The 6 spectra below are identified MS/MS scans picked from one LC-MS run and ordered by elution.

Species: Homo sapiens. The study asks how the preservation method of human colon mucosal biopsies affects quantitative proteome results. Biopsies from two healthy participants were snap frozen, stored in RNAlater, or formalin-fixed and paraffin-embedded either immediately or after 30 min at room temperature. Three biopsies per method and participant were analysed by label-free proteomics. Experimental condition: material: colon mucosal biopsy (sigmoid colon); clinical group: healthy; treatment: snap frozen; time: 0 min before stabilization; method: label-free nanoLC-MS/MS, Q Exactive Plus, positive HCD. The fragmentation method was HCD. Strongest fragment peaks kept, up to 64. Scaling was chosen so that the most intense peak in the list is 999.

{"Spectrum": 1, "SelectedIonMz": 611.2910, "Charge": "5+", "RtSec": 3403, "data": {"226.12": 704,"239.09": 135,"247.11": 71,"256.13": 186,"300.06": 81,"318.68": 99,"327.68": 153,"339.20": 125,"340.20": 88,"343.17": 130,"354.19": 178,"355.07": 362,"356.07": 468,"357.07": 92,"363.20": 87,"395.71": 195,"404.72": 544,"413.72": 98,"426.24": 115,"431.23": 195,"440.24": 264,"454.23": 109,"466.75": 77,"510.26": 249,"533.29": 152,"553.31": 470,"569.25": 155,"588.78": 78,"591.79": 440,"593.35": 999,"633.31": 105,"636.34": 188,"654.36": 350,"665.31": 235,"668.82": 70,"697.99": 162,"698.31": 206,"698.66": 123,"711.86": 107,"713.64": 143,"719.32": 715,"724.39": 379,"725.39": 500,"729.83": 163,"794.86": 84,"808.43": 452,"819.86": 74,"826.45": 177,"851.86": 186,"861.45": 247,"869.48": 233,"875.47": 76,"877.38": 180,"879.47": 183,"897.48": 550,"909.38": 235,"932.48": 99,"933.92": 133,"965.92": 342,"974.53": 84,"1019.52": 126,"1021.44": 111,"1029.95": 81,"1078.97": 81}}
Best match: DRAPLTATAPQLDDEEM(+15.99)YSAHMPAHLR (confidence 99%)
Calculated monoisotopic mass: 3051.4179 Da; Explained intensity: 77%; Backbone bonds with an ion: 18 of 26; Protein: Marginal zone B- and B1-cell-specific protein (MZB1, Q8WU39); Stretches of unproven order: D1-A3, P4-L5, D14-E15, P23-R27
Explained peaks: 593.35 -> y(5), 724.39 -> y(6), 861.45 -> y(7), 431.23 -> y(7)²⁺, 932.48 -> y(8), 466.75 -> y(8)²⁺, 1019.52 -> y(9), 510.26 -> y(9)²⁺, 591.79 -> y(10)²⁺, 665.31 -> y(11)²⁺, 729.83 -> y(12)²⁺, 851.86 -> y(14)²⁺, 909.38 -> y(15)²⁺, 965.92 -> y(16)²⁺, 1029.95 -> y(17)²⁺, 719.32 -> y(18)³⁺, 343.17 -> b(3), 553.31 -> b(5), 654.36 -> b(6), 327.68 -> b(6)²⁺, 725.39 -> b(7), 363.20 -> b(7)²⁺, 826.45 -> b(8), 413.72 -> b(8)²⁺, 897.48 -> b(9), 633.31 -> y(11)-CH4SO²⁺, 877.38 -> y(15)-CH4SO²⁺, 933.92 -> y(16)-CH4SO²⁺, 1021.44 -> y(17)-NH3²⁺, 636.34 -> b(6)-H2O, 318.68 -> b(6)-H2O²⁺, 354.19 -> b(7)-H2O²⁺, 808.43 -> b(8)-H2O, 404.72 -> b(8)-H2O²⁺, 879.47 -> b(9)-H2O, 440.24 -> b(9)-H2O²⁺, 869.48 -> a(9), 226.12 -> internal PQ, 339.20 -> internal PQL, 454.23 -> internal PQLD, 569.25 -> internal PQLDD

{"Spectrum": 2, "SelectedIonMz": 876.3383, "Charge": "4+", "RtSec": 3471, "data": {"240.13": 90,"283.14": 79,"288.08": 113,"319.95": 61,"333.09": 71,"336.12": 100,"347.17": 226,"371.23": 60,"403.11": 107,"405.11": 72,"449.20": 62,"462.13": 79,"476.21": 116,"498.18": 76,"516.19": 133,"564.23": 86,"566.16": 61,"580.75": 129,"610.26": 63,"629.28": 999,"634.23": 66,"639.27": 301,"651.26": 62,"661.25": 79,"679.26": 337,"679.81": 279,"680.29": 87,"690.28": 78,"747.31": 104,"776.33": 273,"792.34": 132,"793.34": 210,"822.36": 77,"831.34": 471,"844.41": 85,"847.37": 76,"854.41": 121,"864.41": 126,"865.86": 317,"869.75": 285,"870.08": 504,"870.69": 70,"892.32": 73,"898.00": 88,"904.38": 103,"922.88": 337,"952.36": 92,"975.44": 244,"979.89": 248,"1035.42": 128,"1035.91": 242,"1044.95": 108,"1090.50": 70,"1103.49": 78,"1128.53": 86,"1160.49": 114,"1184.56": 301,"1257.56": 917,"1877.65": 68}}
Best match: DDGDYLC(+57.02)EDGC(+57.02)QNNC(+57.02)PAC(+57.02)TPGQAQHYEGDR (confidence 90%)
Calculated monoisotopic mass: 3501.2987 Da; Explained intensity: 49%; Backbone bonds with an ion: 14 of 29; Protein: IgGFc-binding protein (FCGBP, Q9Y6R7); Stretches of unproven order: D1-G3, C7-C18, G28-R30
Explained peaks: 347.17 -> y(3), 476.21 -> y(4), 639.27 -> y(5), 776.33 -> y(6), 904.38 -> y(7), 975.44 -> y(8), 1103.49 -> y(9), 1160.49 -> y(10), 580.75 -> y(10)²⁺, 1257.56 -> y(11), 629.28 -> y(11)²⁺, 679.81 -> y(12)²⁺, 288.08 -> b(3), 403.11 -> b(4), 566.16 -> b(5), 679.26 -> b(6), 661.25 -> b(6)-H2O, 651.26 -> a(6), 283.14 -> internal PGQ, 333.09 -> internal DGC(+57.02), 336.12 -> internal GDY, 405.11 -> internal C(+57.02)ED, 449.20 -> internal GDYL, 462.13 -> internal C(+57.02)EDG

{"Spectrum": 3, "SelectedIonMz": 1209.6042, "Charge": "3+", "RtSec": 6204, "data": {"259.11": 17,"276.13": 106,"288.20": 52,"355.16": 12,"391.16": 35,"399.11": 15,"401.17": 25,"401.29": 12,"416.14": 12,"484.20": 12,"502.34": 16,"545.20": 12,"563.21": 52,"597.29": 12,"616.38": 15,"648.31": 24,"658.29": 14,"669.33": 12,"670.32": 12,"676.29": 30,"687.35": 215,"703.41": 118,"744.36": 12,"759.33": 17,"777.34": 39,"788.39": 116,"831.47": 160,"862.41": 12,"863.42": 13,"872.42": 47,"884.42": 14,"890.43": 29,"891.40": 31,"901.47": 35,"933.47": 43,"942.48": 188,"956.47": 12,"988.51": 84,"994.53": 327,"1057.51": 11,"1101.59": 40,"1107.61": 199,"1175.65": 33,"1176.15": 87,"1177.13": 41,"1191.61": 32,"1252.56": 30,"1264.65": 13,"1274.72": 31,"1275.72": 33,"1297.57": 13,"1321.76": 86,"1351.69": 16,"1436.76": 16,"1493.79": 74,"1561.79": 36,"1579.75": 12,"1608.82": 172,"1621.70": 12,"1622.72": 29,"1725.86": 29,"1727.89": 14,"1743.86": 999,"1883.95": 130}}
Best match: (-17.03)-QEGSLKASC(+57.02)LYGQLPKFQDGDLTLYQSNTILR (confidence 90%)
Calculated monoisotopic mass: 3625.8086 Da; Explained intensity: 67%; Backbone bonds with an ion: 13 of 31; Protein: Glutathione S-transferase P (GSTP1, P09211); Stretches of unproven order: Q1-K16, F17-Q18, L22-T23, L31-R32
Explained peaks: 288.20 -> y(2), 401.29 -> y(3), 502.34 -> y(4), 616.38 -> y(5), 703.41 -> y(6), 831.47 -> y(7), 994.53 -> y(8), 1107.61 -> y(9), 1321.76 -> y(11), 1436.76 -> y(12), 1493.79 -> y(13), 1608.82 -> y(14), 1883.95 -> y(16), 942.48 -> y(16)²⁺, 1743.86 -> b(16), 933.47 -> y(16)-H2O²⁺, 1725.86 -> b(16)-H2O, 276.13 -> internal FQ, 391.16 -> internal FQD, 401.17 -> internal DGDL, 416.14 -> internal QDGD

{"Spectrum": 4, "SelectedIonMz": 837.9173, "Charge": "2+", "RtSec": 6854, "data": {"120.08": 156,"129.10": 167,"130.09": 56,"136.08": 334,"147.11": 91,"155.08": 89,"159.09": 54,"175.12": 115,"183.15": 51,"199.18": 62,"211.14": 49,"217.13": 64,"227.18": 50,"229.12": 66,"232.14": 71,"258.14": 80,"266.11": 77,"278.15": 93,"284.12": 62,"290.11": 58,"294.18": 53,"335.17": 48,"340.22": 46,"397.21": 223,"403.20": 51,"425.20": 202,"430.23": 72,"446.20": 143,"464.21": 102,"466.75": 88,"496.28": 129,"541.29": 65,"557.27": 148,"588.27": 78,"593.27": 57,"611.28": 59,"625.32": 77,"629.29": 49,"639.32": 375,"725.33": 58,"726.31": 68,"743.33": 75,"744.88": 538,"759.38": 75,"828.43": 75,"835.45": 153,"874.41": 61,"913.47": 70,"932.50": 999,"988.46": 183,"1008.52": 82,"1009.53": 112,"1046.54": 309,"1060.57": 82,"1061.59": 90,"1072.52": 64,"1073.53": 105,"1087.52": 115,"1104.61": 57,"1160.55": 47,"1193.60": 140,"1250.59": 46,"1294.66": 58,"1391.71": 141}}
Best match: EGPPTFNPPVPYFGR (confidence 99%)
Calculated monoisotopic mass: 1673.8202 Da; Explained intensity: 55%; Backbone bonds with an ion: 10 of 14; Protein: Galectin-4 (LGALS4, P56470); Stretches of unproven order: E1-G2, P9-V10, P11-F13
Explained peaks: 175.12 -> y(1), 232.14 -> y(2), 639.32 -> y(5), 835.45 -> y(7), 932.50 -> y(8), 466.75 -> y(8)²⁺, 1046.54 -> y(9), 1193.60 -> y(10), 1294.66 -> y(11), 1391.71 -> y(12), 744.88 -> y(13)²⁺, 284.12 -> b(3), 629.29 -> b(6), 743.33 -> b(7), 266.11 -> b(3)-H2O, 464.21 -> b(5)-H2O, 611.28 -> b(6)-H2O, 726.31 -> b(7)-NH3, 155.08 -> internal GP, 294.18 -> internal PPV, 557.27 -> internal PPTFN, 120.08 -> immonium F, 136.08 -> immonium Y

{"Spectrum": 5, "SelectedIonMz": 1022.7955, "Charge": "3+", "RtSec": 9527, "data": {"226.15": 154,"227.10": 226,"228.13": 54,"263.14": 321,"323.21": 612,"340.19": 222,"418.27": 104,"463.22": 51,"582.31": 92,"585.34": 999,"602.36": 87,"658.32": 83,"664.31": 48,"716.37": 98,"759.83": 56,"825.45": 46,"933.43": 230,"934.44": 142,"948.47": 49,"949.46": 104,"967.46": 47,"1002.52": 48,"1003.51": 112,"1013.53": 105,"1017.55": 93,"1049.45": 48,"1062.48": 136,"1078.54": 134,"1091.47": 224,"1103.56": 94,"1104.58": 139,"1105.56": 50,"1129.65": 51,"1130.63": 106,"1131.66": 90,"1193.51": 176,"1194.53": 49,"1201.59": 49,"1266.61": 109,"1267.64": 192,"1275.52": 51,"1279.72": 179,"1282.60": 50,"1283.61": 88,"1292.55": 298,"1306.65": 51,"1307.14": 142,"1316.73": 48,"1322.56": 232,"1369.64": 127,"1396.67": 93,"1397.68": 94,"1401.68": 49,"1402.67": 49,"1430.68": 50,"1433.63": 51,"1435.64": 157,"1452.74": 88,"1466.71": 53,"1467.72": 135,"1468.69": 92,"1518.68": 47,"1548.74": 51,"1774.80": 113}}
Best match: NSPDTNKYEGWPELLEMEGC(+57.02)MPPKPF (confidence 90%)
Calculated monoisotopic mass: 3065.3609 Da; Explained intensity: 48%; Backbone bonds with an ion: 11 of 25; Protein: Protein FAM3D (FAM3D, Q96BQ1); Stretches of unproven order: N1-E9, G10-W11, P12-E13, G19-C20, P22-K24, P25-F26
Explained peaks: 263.14 -> y(2), 585.34 -> y(5), 716.37 -> y(6), 933.43 -> y(8), 1062.48 -> y(9), 1193.51 -> y(10), 1322.56 -> y(11), 1435.64 -> y(12), 1548.74 -> y(13), 1774.80 -> y(15), 1049.45 -> b(9), 1292.55 -> b(11), 1518.68 -> b(13), 759.83 -> b(13)²⁺, 1275.52 -> b(11)-NH3, 323.21 -> internal PPK, 340.19 -> internal PEL, 582.31 -> internal PELLE

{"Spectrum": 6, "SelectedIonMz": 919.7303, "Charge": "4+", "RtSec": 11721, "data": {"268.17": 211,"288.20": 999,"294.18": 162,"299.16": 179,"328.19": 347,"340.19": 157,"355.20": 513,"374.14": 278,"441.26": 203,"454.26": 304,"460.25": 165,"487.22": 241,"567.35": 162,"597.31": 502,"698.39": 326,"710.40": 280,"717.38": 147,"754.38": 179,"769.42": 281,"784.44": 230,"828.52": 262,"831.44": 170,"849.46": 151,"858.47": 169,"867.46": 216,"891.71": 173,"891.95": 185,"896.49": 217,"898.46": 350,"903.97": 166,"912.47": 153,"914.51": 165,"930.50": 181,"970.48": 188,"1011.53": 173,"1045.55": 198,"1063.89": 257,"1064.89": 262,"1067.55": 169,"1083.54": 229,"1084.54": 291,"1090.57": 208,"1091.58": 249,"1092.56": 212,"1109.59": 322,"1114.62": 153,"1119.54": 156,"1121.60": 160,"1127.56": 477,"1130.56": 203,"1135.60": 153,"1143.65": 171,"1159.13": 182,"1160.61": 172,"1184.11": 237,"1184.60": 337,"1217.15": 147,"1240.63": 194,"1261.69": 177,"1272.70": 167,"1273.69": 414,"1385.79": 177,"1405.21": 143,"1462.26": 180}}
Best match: LPEM(+15.99)PGLITDILLSLDDRFLYFSNWLHGDLR (confidence 90%)
Calculated monoisotopic mass: 3674.8807 Da; Explained intensity: 39%; Backbone bonds with an ion: 14 of 30; Protein: Methanethiol oxidase (SELENBP1, Q13228); Stretches of unproven order: L1-E3, P5-L7, T9-D10, S14-D17, R18-N24, G28-D29, L30-R31
Explained peaks: 288.20 -> y(2), 460.25 -> y(4), 597.31 -> y(5), 299.16 -> y(5)²⁺, 710.40 -> y(6), 896.49 -> y(7), 912.47 -> y(14)²⁺, 1127.56 -> y(18)²⁺, 1184.11 -> y(19)²⁺, 1240.63 -> y(20)²⁺, 1405.21 -> y(23)²⁺, 1063.89 -> y(27)³⁺, 340.19 -> b(3), 487.22 -> b(4), 754.38 -> b(7), 867.46 -> b(8), 1083.54 -> b(10), 903.97 -> y(14)-NH3²⁺, 849.46 -> b(8)-H2O, 268.17 -> internal PGL, 374.14 -> internal PEM(+15.99), 1084.54 -> b(10) 13C